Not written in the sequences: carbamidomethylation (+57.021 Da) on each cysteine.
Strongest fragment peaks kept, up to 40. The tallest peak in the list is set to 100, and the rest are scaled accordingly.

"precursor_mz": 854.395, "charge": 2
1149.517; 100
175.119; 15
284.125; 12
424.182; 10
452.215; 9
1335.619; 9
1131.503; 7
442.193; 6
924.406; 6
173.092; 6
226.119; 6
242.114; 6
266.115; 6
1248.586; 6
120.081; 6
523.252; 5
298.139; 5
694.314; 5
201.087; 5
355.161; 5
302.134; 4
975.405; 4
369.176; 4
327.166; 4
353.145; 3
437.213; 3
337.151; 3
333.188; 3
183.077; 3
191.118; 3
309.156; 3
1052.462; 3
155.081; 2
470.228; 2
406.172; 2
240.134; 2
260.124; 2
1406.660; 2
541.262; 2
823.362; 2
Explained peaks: {"175.119": "y1", "437.213": "y3", "694.314": "y5", "823.362": "y6", "924.406": "y7", "1052.462": "y8", "1149.517": "y9", "1248.586": "y10", "1335.619": "y11", "1406.660": "y12", "201.087": "b2", "302.134": "b3", "1131.503": "y9-18", "183.077": "b2-18", "284.125": "b3-18", "355.161": "b4-18", "442.193": "b5-18", "541.262": "b6-18", "173.092": "a2", "226.119": "int(PQ)", "242.114": "int(TAS-18)", "260.124": "int(TAS)", "309.156": "int(PQT-18)", "327.166": "int(PQT)", "120.081": "immonium F"}
Ranked matches:
1. EATASVPQTEQEFDR 99%
Formula: C71H110N20O29; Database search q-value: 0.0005; Precursor neutral mass: 1706.775 Da

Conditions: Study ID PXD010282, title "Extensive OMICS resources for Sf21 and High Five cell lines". The study covers Spodoptera frugiperda and Trichoplusia ni. The sample: strain: Sf21; material: cells; extract: tryptic peptides, high pH reversed-phase prefractionated; method: MaxQuant Andromeda peak list, HCD FTMS. The proteins had been digested by trypsin. The software merged each recognised isotope cluster into one peak at charge 1.